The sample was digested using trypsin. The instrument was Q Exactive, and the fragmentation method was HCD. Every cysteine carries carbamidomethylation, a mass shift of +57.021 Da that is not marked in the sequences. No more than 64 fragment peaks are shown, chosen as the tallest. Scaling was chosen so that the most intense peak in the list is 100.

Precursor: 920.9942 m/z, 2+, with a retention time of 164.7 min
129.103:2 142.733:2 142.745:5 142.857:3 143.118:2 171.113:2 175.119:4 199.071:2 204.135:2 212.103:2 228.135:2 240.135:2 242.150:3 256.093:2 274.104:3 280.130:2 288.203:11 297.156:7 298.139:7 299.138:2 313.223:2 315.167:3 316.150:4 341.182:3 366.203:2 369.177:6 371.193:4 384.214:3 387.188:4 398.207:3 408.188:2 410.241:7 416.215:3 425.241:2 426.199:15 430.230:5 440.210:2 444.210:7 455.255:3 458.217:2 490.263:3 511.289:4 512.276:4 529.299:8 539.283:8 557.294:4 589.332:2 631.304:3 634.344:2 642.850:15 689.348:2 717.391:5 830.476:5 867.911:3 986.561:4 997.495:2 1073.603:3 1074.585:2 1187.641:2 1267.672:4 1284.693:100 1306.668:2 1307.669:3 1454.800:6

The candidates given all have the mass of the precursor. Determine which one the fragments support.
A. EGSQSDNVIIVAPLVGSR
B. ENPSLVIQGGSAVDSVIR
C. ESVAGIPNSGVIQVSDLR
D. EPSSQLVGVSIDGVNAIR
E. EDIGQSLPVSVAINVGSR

Option C.

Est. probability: 99%
Matched peaks: 143.118 [internal VA-CO], 171.113 [internal VA], 175.119 [y1], 199.071 [b2-H2O], 212.103 [internal PN], 228.135 [internal QV], 242.150 [internal IQ], 288.203 [y2], 297.156 [internal QVS-H2O], 298.139 [b3-H2O], 299.138 [internal PNS], 315.167 [internal QVS], 316.150 [b3], 369.177 [b4-H2O], 387.188 [b4], 416.215 [a5], 426.199 [b5-H2O], 444.210 [b5], 490.263 [y4], 529.299 [a6], 539.283 [b6-H2O], 557.294 [b6], 589.332 [y5], 642.850 [y12²⁺], 717.391 [y6], 830.476 [y7], 986.561 [y9], 1073.603 [y10], 1187.641 [y11], 1267.672 [y12-NH3], 1284.693 [y12], 1454.800 [y14]